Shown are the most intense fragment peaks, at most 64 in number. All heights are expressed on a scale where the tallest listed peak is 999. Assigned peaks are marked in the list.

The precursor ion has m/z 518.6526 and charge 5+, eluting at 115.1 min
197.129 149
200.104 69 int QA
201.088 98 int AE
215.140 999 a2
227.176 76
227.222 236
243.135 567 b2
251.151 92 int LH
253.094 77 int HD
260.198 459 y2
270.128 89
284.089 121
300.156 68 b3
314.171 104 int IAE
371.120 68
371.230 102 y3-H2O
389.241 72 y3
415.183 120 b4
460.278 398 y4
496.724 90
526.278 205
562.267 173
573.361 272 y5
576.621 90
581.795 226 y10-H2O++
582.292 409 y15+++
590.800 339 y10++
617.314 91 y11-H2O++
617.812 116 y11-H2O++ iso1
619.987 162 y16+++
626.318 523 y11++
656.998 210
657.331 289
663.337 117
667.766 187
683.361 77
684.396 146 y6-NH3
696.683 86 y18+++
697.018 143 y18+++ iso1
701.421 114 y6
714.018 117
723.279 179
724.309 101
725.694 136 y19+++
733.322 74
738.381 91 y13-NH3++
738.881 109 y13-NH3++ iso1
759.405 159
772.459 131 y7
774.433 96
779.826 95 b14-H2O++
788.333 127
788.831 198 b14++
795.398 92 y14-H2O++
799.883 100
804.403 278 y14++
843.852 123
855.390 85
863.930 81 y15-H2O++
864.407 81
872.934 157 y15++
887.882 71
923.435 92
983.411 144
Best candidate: LEGDSTELHDQIAELQAQIAELK + a calcium ion in place of two protons (+37.947 Da) (site open)
Assignment confidence: 0.90
Protein: Myosin-9 isoform X1 (myh9b, A0AC58J082)
Precursor neutral mass: 2588.227 Da

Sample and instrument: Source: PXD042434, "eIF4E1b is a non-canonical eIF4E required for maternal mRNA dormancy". Sample source (organism): Danio rerio. Enzymatic digestion was performed using trypsin. The technique used to fragment the peptides was HCD.